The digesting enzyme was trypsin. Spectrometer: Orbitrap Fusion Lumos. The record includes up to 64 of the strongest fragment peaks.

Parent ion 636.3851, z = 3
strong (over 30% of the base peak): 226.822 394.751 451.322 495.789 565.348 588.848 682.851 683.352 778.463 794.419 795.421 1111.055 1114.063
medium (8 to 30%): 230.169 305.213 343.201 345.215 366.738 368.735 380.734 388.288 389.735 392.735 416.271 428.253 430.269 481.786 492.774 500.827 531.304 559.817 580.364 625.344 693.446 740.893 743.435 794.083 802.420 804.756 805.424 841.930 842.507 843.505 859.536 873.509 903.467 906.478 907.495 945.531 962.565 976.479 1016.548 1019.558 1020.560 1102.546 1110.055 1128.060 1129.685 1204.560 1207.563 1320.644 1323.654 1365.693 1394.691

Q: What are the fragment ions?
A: y1 +K(tmtpro) 451.322; y2 +E 580.364; y4 +PT 778.463; y4^2 389.735; y5 +E 907.495; b4^2 394.751; b6^2 +IV 500.827; b7 +E 1129.685; b7^2 565.348; y4-18^2 380.734; intact tag 305.213

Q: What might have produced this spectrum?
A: (tmtpro)-RLVDIVEPTEK(tmtpro) (near certain, 98%)

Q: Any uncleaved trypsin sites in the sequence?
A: Yes, 1; the enzyme did not cut after R1.

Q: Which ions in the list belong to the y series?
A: y1, y2, y4 and y5.

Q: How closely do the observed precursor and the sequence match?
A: Calculated m/z: 636.3868; error: -2.6 ppm.

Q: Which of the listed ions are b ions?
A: b4, b6 and b7.